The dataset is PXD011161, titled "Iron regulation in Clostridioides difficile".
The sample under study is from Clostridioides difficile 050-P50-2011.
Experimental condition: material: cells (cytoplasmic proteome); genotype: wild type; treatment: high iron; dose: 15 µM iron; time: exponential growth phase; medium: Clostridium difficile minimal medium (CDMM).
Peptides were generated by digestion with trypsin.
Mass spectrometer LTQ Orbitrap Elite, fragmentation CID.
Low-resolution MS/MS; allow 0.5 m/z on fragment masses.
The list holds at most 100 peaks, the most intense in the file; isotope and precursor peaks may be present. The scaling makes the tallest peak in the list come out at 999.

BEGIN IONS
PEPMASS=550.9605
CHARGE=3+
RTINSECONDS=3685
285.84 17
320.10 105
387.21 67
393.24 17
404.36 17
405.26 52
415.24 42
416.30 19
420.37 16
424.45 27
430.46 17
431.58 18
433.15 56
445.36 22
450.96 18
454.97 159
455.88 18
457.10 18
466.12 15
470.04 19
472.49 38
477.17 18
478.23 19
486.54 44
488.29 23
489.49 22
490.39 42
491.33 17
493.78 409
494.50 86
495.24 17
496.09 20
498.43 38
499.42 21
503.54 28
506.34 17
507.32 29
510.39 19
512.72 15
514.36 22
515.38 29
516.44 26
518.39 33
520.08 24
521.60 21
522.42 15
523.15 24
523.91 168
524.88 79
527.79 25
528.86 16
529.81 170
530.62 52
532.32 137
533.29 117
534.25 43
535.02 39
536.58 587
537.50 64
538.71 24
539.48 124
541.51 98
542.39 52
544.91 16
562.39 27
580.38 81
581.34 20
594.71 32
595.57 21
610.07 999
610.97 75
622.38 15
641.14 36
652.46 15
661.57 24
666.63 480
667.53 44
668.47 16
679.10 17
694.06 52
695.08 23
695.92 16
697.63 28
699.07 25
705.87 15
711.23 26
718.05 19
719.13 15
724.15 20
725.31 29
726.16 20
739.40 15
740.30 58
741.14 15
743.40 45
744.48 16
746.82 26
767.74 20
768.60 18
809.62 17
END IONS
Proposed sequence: GDM(+15.99)LFYPLGAAKPVR (prob. 99%)
Mods: oxidation on M3 | Calculated monoisotopic mass: 1649.8599 Da | Mass error: -0.2 ppm | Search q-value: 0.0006 | Precursor neutral mass: 1649.860 Da
Annotated peaks:
- 610.07: y11²⁺
- 536.58: y10²⁺
- 666.63: y12²⁺
- 493.78: y13³⁺
- 454.97: y9²⁺
- 532.32: y14³⁺ or b10-H2O²⁺
- 320.10: b3
- 541.51: b10²⁺
- 580.38: b5
- 433.15: b4
- 743.40: b6
- 581.34: b5 13C
- 744.48: b6 13C